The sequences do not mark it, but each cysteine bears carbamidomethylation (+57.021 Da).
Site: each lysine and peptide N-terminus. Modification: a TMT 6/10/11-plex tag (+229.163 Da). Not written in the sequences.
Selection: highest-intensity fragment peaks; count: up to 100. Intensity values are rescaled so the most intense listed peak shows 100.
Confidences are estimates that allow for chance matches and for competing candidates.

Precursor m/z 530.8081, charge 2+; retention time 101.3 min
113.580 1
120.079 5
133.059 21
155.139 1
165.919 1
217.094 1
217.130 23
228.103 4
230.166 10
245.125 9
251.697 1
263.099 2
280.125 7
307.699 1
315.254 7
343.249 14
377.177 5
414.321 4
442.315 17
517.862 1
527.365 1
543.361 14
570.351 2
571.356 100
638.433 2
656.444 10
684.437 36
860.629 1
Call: IVEIPFN, 99%
Mods: only the fixed ones | Elemental formula: C48[13C]4H82N9[15N]O13 | Calculated mass: 1059.6167 Da | Intensity explained: 94% | Bond coverage: 6 of 6 | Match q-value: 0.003 | Taxon: Mus musculus | Stretches of unproven order: none
Assignments:
y1 +N: 133.059
y2 +F: 280.125
y3 +P: 377.177
b1 +I: 343.249
b2 +V: 442.315
b3 +E: 571.356
b4 +I: 684.437
y2-NH3: 263.099
a1: 315.254
a2: 414.321
a3: 543.361
a4: 656.444
PF-CO internal: 217.130
PF internal: 245.125
imm(F): 120.079
cleaved tag: 230.166

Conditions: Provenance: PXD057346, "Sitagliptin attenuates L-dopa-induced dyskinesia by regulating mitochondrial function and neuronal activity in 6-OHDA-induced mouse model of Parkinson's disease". The sample was obtained from Mus musculus. Digestion enzyme: trypsin. Spectra from Orbitrap Exploris 240, fragmentation method HCD.